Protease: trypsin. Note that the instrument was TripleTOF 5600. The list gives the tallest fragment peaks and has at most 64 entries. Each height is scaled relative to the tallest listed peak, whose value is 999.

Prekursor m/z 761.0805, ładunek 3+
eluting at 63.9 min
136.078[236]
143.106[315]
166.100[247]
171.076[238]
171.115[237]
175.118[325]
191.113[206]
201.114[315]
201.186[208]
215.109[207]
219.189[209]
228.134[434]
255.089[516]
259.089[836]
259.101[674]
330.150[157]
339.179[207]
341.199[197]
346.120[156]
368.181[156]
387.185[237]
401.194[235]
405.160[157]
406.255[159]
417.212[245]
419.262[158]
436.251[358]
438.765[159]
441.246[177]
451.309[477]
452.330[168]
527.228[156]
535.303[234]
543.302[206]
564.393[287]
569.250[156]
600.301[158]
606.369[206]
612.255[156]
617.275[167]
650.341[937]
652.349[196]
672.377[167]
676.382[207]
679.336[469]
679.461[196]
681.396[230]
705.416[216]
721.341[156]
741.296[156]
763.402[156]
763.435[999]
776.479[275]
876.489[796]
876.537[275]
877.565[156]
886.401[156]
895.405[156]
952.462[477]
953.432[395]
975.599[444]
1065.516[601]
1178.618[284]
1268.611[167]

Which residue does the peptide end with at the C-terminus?
That is arginine (R).

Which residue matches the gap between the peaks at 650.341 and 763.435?
Observed 113.094, residue mass 113.084, matched to leucine or isoleucine (L/I).

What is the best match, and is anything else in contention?
(+304.21)-MVDILVQILGSEEFVER [very strong, 99%]

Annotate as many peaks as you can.
y1 (175.118), y5 (679.336), y7 (895.405), y9 (1065.516), y10 (1178.618), b1 (436.251), b3 (650.341), b4 (763.435), b6 (975.599), internal SEE (346.120), internal LGSE (387.185)

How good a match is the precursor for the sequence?
The calculated value is m/z 761.0854, and the resulting error is -6.4 ppm.

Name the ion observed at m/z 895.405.
The peak at m/z 895.405 belongs to y7, i.e. the last 7 residues (SEEFVER), charge 1+.